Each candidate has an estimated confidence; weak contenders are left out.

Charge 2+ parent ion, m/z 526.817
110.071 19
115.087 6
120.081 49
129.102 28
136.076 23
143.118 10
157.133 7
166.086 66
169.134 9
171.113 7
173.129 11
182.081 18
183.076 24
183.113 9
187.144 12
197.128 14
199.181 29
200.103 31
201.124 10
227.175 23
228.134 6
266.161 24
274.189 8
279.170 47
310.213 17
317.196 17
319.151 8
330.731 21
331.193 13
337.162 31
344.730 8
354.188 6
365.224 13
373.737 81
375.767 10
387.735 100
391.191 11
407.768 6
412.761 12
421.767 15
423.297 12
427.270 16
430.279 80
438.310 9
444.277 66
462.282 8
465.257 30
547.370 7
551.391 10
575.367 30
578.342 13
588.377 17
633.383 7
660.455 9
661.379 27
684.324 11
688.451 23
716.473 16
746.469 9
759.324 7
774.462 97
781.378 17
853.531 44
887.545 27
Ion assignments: 166.086: y1, 279.170: y2, 588.377: y5, 716.473: y6, 853.531: y7, 427.270: y7^2, 200.103: b2, 337.162: b3, 465.257: b4, 661.379: b6, 331.193: b6^2, 774.462: b7, 387.735: b7^2, 887.545: b8, 444.277: b8^2, 183.076: b2-NH3, 319.151: b3-H2O, 633.383: a6, 746.469: a7, 169.134: internal PV-CO, 197.128: internal PV, 199.181: internal LL-CO, 227.175: internal LL, 266.161: internal HK, 310.213: internal PVL, 423.297: internal PVLL, 438.310: internal KPVL, 462.282: internal HKPV, 110.071: Imm-H, 120.081: Imm-F
Best hit: AQHKPVLLF 0.99
Formula: C51H81N13O11
Calculated monoisotopic mass: 1051.6179 Da
Bonds covered: 6 of 8
Protein's organism: Homo sapiens
Neutral mass: 1051.619 Da

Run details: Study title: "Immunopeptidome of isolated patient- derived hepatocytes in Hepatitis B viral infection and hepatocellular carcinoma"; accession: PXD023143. Sample: Homo sapiens. HLA-I immunoprecipitation from isolated hepatocytes; peptides eluted with 0.15% TFA, 10 kDa filtered, C18/HLB desalted; nanoLC (50 cm C18, 2 h gradient) on Orbitrap Fusion Lumos, positive mode, DDA with HCD fragmentation. Conditions of this sample: extract: HLA-I bound peptides (immunoprecipitation). No protease step here; the peptides were measured undigested. Run on Orbitrap Fusion Lumos, fragmented with HCD.